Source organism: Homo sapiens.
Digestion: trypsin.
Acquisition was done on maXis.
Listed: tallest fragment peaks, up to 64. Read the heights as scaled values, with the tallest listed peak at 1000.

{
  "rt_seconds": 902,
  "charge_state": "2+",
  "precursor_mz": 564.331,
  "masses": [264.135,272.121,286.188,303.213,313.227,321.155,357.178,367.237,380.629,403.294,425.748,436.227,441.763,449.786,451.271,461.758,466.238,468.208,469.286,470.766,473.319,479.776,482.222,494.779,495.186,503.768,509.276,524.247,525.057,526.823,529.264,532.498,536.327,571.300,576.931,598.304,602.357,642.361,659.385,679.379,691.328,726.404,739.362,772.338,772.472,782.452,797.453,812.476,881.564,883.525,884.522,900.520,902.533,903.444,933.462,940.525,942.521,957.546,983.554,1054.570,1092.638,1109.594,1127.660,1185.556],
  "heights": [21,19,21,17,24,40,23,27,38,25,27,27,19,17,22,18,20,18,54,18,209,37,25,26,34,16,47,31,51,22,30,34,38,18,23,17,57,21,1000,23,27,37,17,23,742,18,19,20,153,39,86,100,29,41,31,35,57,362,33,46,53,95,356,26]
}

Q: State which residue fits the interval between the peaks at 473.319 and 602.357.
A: Delta = 129.038; match: glutamate (E) (residue mass 129.043).

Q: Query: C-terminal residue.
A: Residue: arginine (R).

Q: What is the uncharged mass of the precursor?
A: 1126.647 Da [(m/z − 1.00728) × 2].

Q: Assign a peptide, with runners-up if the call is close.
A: GLGQLGEAVKR - 0.99

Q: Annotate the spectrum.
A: y2 at 303.213; y4 at 473.319; y5 at 602.357; y6 at 659.385; y7 at 772.472; y8 at 900.520; y9 at 957.546; b5 at 469.286; y2-NH3 at 286.188; y6-NH3 at 642.361; y8-H2O^2+ at 441.763; y9-NH3 at 940.525; y9-NH3^2+ at 470.766; y10-H2O^2+ at 526.823; b5-H2O at 451.271; b6-NH3 at 509.276; int GEAV at 357.178

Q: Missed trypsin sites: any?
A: 1 (after K10).

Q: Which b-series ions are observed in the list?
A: b5.

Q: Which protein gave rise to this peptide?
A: Soluble scavenger receptor cysteine-rich domain-containing protein SSC5D (SSC5D, A1L4H1), residues 1534 to 1544.

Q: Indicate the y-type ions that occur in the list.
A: y2, y4, y5, y6, y7, y8 and y9.